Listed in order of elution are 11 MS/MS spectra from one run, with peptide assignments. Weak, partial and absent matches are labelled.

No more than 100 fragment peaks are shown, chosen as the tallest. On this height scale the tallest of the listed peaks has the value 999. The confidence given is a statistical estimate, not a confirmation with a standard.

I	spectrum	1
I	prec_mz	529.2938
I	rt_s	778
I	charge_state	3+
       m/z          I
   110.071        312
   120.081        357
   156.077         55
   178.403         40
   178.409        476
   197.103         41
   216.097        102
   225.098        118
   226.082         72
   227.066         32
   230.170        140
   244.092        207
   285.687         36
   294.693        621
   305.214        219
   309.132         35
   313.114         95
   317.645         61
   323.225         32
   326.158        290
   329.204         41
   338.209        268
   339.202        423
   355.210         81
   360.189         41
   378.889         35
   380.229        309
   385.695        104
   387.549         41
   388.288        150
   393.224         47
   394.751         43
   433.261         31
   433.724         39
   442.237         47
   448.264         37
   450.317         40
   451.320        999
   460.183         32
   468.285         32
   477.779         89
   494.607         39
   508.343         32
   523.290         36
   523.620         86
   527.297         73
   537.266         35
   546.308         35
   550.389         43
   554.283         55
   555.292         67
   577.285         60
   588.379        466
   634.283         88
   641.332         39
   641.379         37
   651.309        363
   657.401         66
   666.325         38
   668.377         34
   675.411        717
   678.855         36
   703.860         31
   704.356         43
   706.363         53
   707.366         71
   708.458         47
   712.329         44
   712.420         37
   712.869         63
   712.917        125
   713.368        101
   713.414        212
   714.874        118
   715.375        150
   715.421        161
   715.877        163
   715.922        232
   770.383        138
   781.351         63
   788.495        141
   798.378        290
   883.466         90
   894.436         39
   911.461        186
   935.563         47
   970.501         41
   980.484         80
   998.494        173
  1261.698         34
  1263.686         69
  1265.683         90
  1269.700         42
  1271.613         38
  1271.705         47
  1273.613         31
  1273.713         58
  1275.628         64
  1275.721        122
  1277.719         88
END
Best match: (+304.21)-NECFLSHK(+304.21) (98%)
Formula: C58[13C]14H114N14[15N]4O19S; Share of listed intensity explained: 50%; Backbone bonds with an ion: 5 of 7; Protein match: Albumin (ALB, P02769); Protein positions: 123-130
Annotation: 451.320 is y1; 675.411 is y3; 294.693 is y2²⁺; 588.379 is y2; 651.309 is b3; 120.081 is imm(F); 110.071 is imm(H); 798.378 is b4; 338.209 is y3²⁺; 305.214 is whole tag; 911.461 is b5; 998.494 is b6; 788.495 is y4; 770.383 is a4; 225.098 is internal SH; 883.466 is a5; 634.283 is b3-NH3; 523.620 is prec-NH3³⁺; 980.484 is b6-H2O; 657.401 is y3-H2O; 781.351 is b4-NH3; 935.563 is y5; 394.751 is y4²⁺; 329.204 is y3-H2O²⁺; 970.501 is a6; 197.103 is internal SH-CO; 894.436 is b5-NH3; 523.290 is prec-H2O³⁺; 468.285 is y5²⁺

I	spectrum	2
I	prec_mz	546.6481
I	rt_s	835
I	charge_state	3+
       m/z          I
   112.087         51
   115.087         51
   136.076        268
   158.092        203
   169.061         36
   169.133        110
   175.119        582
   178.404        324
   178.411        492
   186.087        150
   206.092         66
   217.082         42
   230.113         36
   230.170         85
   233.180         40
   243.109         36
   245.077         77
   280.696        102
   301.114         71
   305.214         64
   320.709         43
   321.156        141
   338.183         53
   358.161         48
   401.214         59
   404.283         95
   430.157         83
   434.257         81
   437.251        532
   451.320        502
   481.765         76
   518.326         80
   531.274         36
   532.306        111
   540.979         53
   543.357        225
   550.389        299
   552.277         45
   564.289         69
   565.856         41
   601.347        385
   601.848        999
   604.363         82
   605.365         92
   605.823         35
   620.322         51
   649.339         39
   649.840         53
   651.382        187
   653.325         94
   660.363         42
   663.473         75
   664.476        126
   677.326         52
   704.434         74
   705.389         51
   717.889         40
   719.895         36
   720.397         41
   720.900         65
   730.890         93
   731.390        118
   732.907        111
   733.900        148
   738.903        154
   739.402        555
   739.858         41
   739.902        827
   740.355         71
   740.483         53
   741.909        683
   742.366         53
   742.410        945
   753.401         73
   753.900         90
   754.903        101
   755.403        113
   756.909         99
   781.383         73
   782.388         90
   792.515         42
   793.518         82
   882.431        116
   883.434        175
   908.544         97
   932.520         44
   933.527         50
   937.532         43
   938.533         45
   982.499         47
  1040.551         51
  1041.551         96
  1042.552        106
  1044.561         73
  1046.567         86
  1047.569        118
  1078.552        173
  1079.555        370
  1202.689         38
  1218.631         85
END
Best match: (+304.21)-VRPVTQTDVYR (99%)
Formula: C66[13C]7H121N19[15N]2O21; Share of listed intensity explained: 22%; Backbone bonds with an ion: 9 of 10; Protein match: Rho-associated protein kinase 2 (ROCK2, O75116); Protein positions: 1208-1218
Annotation: 175.119 is y1; 437.251 is y3; 601.347 is b8²⁺; 136.076 is imm(Y); 543.357 is b2-NH3; 158.092 is y1-NH3; 1078.552 is y9; 321.156 is y2-NH3; 882.431 is y7; 280.696 is b2²⁺; 404.283 is b1; 653.325 is y5; 781.383 is y6; 305.214 is whole tag; 338.183 is y2; 112.087 is imm(R-NH3); 552.277 is y4; 320.709 is b3-NH3²⁺

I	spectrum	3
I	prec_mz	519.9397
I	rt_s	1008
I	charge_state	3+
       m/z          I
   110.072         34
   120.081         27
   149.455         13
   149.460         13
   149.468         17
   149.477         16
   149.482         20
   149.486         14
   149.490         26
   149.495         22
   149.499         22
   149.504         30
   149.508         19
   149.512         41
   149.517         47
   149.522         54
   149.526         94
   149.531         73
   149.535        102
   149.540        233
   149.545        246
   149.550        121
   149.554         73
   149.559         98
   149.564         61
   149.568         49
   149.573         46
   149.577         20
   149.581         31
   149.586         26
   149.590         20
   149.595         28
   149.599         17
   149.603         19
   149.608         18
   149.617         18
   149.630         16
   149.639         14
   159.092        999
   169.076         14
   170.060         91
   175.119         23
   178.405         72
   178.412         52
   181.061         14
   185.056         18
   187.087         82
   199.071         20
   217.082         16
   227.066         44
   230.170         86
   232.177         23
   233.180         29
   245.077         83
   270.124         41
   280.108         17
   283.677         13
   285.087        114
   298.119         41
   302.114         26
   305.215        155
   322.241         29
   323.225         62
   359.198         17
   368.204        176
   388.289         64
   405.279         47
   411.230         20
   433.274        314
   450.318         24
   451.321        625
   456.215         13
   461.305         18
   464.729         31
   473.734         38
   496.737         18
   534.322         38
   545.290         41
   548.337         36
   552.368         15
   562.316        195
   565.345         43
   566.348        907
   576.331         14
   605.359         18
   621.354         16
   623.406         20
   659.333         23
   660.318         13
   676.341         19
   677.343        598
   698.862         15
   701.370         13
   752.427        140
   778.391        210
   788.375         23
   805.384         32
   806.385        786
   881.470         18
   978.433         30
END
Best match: (+304.21)-QEDEWDK(+304.21) (99%)
Formula: C56[13C]14H106N12[15N]4O23; Share of listed intensity explained: 64%; Backbone bonds with an ion: 6 of 6; Protein match: Prolyl 4-hydroxylase subunit alpha-1 (P4HA1, P13674); Protein positions: 328-334
Annotation: 159.092 is imm(W); 566.348 is y2; 806.385 is b4; 451.321 is y1; 677.343 is b3; 433.274 is b1; 778.391 is a4; 562.316 is b2; 368.204 is y3-NH3²⁺; 305.215 is whole tag; 752.427 is y3; 245.077 is internal ED; 405.279 is a1; 227.066 is internal ED-H2O; 545.290 is b2-NH3; 534.322 is a2; 548.337 is y2-H2O; 302.114 is internal WD; 659.333 is b3-H2O; 788.375 is b4-H2O; 881.470 is y4; 217.082 is internal ED-CO; 283.677 is y2²⁺; 660.318 is b3-NH3

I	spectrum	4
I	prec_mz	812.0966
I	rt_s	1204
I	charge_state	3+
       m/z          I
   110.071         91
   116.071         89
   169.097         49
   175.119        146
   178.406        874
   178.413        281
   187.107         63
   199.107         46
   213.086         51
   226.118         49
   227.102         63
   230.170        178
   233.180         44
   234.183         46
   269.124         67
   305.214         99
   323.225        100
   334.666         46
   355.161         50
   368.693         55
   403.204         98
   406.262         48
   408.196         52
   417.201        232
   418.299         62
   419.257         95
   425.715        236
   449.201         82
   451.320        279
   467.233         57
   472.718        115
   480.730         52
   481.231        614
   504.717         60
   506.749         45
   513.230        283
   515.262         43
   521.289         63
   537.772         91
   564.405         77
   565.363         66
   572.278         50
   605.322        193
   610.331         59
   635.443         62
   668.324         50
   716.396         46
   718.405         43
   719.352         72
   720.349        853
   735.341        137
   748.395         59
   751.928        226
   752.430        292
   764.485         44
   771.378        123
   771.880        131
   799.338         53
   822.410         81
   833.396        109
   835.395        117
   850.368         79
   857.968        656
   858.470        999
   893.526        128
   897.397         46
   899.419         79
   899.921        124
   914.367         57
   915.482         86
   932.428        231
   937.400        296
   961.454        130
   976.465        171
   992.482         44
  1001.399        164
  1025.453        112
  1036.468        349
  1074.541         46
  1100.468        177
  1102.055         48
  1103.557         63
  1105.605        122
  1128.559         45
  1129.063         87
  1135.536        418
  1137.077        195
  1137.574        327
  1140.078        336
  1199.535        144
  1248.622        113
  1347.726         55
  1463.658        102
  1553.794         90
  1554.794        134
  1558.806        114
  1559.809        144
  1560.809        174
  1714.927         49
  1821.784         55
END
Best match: (+304.21)-NADDPDLQRPDEEAIK(+304.21) (99%)
Formula: C91[13C]14H170N24[15N]4O37; Share of listed intensity explained: 33%; Backbone bonds with an ion: 10 of 15; Protein match: SNW domain-containing protein 1 (SNW1, Q13573); Protein positions: 126-141
Annotation: 858.470 is y12²⁺ iso1; 720.349 is b4; 857.968 is y12²⁺; 752.430 is y10²⁺ iso1; 451.320 is y1; 932.428 is b6; 751.928 is y10²⁺; 605.322 is b3; 771.880 is b11²⁺ iso1; 893.526 is y5; 771.378 is b11²⁺; 1105.605 is y7; 305.214 is whole tag; 419.257 is b1; 915.482 is y13²⁺; 564.405 is y2; 635.443 is y3; 610.331 is internal PDLQR; 1714.927 is y12; 992.482 is b15²⁺; 764.485 is y4

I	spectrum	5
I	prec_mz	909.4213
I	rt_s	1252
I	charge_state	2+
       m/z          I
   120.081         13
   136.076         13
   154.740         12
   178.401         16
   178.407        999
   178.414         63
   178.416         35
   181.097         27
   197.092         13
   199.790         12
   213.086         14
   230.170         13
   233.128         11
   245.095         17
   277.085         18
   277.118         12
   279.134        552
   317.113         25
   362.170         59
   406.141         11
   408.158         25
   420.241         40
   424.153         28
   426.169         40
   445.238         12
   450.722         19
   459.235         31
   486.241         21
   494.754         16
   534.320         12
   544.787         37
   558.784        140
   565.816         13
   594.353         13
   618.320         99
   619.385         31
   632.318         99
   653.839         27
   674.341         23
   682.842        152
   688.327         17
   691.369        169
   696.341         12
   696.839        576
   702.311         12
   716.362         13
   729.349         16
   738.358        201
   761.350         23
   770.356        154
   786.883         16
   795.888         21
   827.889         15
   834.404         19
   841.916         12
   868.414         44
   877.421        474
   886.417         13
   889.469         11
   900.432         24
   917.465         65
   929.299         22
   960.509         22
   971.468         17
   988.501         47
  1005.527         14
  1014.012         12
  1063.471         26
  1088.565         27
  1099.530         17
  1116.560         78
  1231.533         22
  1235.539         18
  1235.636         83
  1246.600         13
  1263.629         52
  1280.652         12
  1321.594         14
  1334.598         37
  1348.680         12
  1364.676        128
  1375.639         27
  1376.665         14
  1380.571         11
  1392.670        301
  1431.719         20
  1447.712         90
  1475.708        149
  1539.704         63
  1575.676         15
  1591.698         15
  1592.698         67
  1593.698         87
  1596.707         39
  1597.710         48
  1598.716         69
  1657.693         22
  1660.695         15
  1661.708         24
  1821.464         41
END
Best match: (+304.21)-DRDPEAQFEM(+15.99)PY (99%)
Formula: C73[13C]7H117N17[15N]2O27S; Share of listed intensity explained: 57%; Backbone bonds with an ion: 8 of 11; Protein match: Protein arginine N-methyltransferase 5 (PRMT5, O14744); Protein positions: 491-502
Annotation: 696.839 is b9²⁺; 279.134 is y2; 877.421 is prec-CH4SO²⁺; 1392.670 is b9; 691.369 is b3; 770.356 is b10²⁺; 1475.708 is b10-CH4SO; 558.784 is b7²⁺; 1364.676 is a9; 632.318 is b8²⁺; 1235.636 is a8; 1116.560 is b7; 917.465 is b5; 1539.704 is b10; 362.170 is y3-CH4SO; 1263.629 is b8; 988.501 is b6; 420.241 is b1; 426.169 is y3; 1334.598 is y11-CH4SO; 424.153 is internal FEM(+15.99); 1375.639 is b9-NH3; 1088.565 is a7; 1063.471 is y9-CH4SO; 408.158 is y3-H2O; 674.341 is b3-NH3; 761.350 is b10-H2O²⁺; 960.509 is a6; 486.241 is b6-NH3²⁺; 277.085 is internal EM(+15.99); 688.327 is b9-NH3²⁺; 245.095 is internal M(+15.99)P; 971.468 is b6-NH3; 1099.530 is b7-NH3; 494.754 is b6²⁺; 213.086 is internal DP; 136.076 is imm(Y); 120.081 is imm(F); 1246.600 is b8-NH3; 277.118 is internal FE; 702.311 is internal PEAQFE; 889.469 is a5; 406.141 is internal FEM(+15.99)-H2O

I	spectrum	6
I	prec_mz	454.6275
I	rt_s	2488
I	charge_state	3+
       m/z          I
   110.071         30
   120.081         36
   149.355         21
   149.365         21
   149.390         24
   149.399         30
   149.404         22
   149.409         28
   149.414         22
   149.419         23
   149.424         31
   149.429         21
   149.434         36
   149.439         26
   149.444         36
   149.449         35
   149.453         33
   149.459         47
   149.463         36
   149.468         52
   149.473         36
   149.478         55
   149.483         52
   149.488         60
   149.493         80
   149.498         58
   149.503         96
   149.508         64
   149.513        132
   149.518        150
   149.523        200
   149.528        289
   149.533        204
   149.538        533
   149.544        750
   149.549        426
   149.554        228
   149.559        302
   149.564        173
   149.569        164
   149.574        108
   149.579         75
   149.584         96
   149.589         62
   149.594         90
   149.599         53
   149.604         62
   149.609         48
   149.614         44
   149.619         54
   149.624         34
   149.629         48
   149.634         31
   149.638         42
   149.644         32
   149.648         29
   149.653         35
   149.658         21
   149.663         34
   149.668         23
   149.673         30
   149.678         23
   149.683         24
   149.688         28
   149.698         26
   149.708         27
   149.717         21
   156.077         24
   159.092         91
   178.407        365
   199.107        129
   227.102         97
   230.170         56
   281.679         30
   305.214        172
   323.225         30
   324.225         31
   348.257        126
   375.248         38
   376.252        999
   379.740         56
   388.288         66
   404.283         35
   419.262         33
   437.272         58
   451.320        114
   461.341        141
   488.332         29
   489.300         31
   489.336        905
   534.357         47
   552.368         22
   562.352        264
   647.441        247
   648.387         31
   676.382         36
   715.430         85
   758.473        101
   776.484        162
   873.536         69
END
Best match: (+304.21)-AIPELT(-18.01)K(+304.21) (60%) or (+304.21)-ALPELT(-18.01)K(+304.21) (25%)
The sequence fits with Ile and with Leu.
Annotation (top candidate): 376.252 is b1; 489.336 is b2; 647.441 is y3; 305.214 is whole tag; 776.484 is y4; 461.341 is a2; 348.257 is a1; 451.320 is y1; 758.473 is y4-H2O; 715.430 is b4; 873.536 is y5; 437.272 is y5²⁺; 379.740 is y4-H2O²⁺; 534.357 is y2; 324.225 is y3²⁺

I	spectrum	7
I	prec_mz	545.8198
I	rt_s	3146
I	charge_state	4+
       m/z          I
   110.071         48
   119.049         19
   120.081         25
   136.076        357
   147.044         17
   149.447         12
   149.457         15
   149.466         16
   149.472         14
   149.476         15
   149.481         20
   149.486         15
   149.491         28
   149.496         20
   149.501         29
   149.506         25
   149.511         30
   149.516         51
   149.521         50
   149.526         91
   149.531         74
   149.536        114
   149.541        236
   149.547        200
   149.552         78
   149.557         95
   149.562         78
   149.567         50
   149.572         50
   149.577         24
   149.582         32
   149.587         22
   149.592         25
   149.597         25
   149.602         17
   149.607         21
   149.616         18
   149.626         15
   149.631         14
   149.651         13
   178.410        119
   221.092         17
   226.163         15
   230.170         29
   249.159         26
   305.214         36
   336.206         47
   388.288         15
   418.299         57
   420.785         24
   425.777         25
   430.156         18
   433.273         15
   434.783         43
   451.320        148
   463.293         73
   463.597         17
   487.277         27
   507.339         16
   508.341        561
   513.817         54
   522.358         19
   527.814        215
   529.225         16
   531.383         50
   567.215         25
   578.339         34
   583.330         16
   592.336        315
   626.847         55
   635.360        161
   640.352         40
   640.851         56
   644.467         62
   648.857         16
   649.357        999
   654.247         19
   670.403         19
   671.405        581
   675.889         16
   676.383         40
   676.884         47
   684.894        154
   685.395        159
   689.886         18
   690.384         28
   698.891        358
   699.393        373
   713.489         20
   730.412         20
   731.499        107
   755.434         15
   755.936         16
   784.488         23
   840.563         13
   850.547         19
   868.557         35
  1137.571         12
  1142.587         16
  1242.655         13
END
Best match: (+304.21)-ILLSHGEENVIYGK(+304.21) (99%)
Formula: C87[13C]14H164N20[15N]4O28; Share of listed intensity explained: 63%; Backbone bonds with an ion: 13 of 13; Protein match: Caspase-7 (CASP7, P55210); Protein positions: 140-153
Annotation: 649.357 is b9²⁺; 671.405 is y3; 508.341 is y2; 699.393 is b10²⁺ iso1; 698.891 is b10²⁺; 136.076 is imm(Y); 592.336 is b8²⁺; 527.814 is b7²⁺; 451.320 is y1; 731.499 is b4; 463.293 is b6²⁺; 644.467 is b3; 418.299 is b1; 640.851 is b9-H2O²⁺ iso1; 531.383 is b2; 110.071 is imm(H); 336.206 is y3²⁺; 434.783 is b5²⁺; 640.352 is b9-H2O²⁺; 305.214 is whole tag; 868.557 is b5; 690.384 is b10-NH3²⁺; 425.777 is b5-H2O²⁺; 784.488 is y4; 713.489 is b4-H2O; 850.547 is b5-H2O; 689.886 is b10-H2O²⁺; 430.156 is internal GEEN; 221.092 is internal YG; 583.330 is b8-H2O²⁺; 755.936 is b11²⁺ iso1; 755.434 is b11²⁺; 226.163 is y1²⁺; 840.563 is a5

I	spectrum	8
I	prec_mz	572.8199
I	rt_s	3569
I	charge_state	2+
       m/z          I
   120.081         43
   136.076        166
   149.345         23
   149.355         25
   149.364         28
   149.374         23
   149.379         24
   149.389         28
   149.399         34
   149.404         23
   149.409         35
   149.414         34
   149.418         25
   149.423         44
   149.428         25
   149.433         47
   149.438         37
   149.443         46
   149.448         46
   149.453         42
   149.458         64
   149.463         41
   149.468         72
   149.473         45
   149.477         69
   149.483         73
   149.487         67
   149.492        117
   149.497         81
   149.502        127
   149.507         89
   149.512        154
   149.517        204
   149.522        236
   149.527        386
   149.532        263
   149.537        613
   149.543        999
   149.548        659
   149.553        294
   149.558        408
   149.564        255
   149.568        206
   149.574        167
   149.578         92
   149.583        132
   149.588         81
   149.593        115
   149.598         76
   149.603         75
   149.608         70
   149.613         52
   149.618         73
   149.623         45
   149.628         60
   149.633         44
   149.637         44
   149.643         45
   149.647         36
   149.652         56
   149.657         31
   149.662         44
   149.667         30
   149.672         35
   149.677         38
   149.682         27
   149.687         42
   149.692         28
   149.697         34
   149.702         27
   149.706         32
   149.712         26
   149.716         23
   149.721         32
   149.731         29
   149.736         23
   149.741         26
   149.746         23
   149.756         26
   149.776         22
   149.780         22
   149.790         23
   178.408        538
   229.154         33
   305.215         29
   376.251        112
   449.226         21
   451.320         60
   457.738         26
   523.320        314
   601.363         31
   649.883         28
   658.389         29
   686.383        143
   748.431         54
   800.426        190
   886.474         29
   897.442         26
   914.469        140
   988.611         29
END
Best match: no peptide assigned

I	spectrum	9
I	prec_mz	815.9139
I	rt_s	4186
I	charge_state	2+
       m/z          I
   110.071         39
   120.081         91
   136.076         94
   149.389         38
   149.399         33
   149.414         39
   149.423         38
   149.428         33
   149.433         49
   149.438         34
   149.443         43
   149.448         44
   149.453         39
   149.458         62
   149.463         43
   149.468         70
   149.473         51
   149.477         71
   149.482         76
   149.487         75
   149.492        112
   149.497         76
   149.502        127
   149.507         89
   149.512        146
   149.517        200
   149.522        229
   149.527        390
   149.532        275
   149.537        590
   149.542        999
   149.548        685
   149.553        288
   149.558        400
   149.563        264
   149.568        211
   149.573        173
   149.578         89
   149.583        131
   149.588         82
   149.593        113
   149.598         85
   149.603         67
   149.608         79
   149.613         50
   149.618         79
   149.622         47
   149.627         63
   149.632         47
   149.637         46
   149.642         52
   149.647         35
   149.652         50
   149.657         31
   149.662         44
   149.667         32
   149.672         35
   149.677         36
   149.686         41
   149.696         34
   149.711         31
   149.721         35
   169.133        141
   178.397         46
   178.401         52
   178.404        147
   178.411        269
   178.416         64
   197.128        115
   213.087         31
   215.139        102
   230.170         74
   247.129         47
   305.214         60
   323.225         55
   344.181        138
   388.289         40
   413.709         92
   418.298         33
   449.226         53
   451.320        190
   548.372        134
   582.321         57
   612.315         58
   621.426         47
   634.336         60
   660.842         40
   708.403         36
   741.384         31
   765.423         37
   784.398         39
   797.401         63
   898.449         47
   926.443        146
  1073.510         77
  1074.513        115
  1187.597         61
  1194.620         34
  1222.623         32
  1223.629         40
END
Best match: (+304.21)-AEEYEFLTPVE (45%)
Annotation: 926.443 is b5; 344.181 is y3; 136.076 is imm(Y); 120.081 is imm(F); 1073.510 is b6; 797.401 is b4; 305.214 is whole tag; 634.336 is b3; 898.449 is a5; 247.129 is y2

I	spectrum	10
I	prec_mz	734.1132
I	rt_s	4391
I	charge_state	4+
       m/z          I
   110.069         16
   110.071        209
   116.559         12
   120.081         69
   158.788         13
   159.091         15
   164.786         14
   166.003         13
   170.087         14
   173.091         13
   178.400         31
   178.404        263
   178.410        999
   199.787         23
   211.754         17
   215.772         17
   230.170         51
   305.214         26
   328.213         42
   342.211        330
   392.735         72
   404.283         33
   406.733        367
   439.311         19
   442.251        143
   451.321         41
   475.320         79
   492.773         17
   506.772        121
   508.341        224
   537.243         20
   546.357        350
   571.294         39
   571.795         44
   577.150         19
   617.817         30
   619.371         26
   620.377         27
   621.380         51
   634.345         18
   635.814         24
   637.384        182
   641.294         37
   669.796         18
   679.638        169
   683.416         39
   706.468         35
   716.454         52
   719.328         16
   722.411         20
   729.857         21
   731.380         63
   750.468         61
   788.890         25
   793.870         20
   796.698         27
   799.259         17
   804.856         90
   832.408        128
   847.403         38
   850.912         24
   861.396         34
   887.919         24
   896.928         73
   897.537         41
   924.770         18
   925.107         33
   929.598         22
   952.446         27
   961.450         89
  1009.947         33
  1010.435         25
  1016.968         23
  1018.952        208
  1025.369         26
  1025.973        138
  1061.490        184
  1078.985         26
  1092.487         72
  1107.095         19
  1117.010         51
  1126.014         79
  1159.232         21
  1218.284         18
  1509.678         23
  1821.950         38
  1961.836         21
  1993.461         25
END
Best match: (+304.21)-VAAHEAEEESDNIAEDFLEGK(+304.21) with a sodium ion in place of a proton (+21.982 Da) (unlocalised) (90%)
Protein match: Vacuolar protein sorting-associated protein 37A (VPS37A, Q8NEZ2); Protein positions: 336-356
Annotation: 406.733 is b5²⁺; 546.357 is b3; 342.211 is b4²⁺; 508.341 is y2; 110.071 is imm(H); 1018.952 is b16²⁺; 1061.490 is y16²⁺; 637.384 is y3; 442.251 is b6²⁺; 1025.973 is y15²⁺; 832.408 is y12²⁺; 506.772 is b7²⁺; 804.856 is b12²⁺; 1126.014 is y17²⁺; 475.320 is b2; 1092.487 is b17²⁺; 120.081 is imm(F); 750.468 is y4; 1117.010 is y17-H2O²⁺; 571.795 is b8²⁺ iso1; 451.321 is y1; 897.537 is y5; 571.294 is b8²⁺; 683.416 is b4; 861.396 is b13²⁺; 404.283 is b1; 1009.947 is b16-H2O²⁺; 796.698 is y18³⁺; 305.214 is whole tag; 619.371 is y3-H2O; 788.890 is y11²⁺; 1010.435 is b16-NH3²⁺; 635.814 is b9²⁺; 887.919 is b14-H2O²⁺; 1016.968 is y15-H2O²⁺; 729.857 is prec-NH3⁴⁺

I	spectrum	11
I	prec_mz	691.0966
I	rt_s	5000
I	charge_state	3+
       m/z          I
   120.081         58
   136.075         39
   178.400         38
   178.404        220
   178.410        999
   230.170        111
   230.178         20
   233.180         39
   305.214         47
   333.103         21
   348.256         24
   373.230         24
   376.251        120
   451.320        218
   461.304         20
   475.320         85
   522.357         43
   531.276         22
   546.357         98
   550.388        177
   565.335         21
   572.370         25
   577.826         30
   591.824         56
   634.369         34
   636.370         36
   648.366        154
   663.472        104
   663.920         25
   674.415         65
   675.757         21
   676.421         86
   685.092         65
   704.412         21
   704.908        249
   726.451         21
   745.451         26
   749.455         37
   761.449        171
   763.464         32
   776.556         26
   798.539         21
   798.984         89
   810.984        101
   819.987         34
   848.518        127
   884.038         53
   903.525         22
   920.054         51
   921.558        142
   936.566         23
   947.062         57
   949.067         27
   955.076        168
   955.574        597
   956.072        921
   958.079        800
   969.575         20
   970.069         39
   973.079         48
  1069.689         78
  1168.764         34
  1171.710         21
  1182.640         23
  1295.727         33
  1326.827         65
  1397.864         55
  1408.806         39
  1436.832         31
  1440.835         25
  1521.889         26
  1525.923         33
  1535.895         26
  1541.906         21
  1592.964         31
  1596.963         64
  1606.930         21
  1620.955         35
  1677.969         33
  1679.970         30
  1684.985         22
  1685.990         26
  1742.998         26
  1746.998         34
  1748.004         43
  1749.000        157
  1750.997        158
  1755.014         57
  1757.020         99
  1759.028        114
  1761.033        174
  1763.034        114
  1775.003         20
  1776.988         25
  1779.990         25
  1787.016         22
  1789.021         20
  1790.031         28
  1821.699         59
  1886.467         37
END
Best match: (+304.21)-GIAGEK(+304.21)FD(-18.01)IVK(+304.21) (55%) or (+304.21)-GIAGE(-18.01)K(+304.21)FDIVK(+304.21) (35%)
Too few site-determining ions to place the modification firmly.
Protein match: Arfaptin-2 (ARFIP2, P53365); Protein positions: 87-97
Annotation (top candidate): 704.908 is b8²⁺; 451.320 is y1; 550.388 is y2; 761.449 is b9²⁺; 663.472 is y3; 810.984 is b10²⁺; 546.357 is b3; 798.984 is y9²⁺; 475.320 is b2; 685.092 is prec-H2O³⁺; 1596.963 is y9; 120.081 is imm(F); 305.214 is whole tag; 1408.806 is b8; 1620.955 is b10; 1525.923 is y8; 763.464 is y8²⁺; 1592.964 is a10; 1521.889 is b9

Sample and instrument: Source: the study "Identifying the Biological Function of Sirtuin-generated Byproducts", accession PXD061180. Sample origin: Homo sapiens. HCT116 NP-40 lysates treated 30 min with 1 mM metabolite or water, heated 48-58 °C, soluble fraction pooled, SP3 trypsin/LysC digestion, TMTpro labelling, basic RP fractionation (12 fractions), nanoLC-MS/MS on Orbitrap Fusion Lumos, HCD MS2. Recorded for this sample: strain: HCT116; material: cell lysate; extract: soluble fraction after 48-58 °C heat gradient; multiplexed treatments: water control, O-acetyl-ADP-ribose, ADP-ribose, nicotinamide, NAD, AMP (1 mM each). Proteins were digested with trypsin. The peptide ions were fragmented by HCD; the mass spectrometer was Orbitrap Fusion Lumos.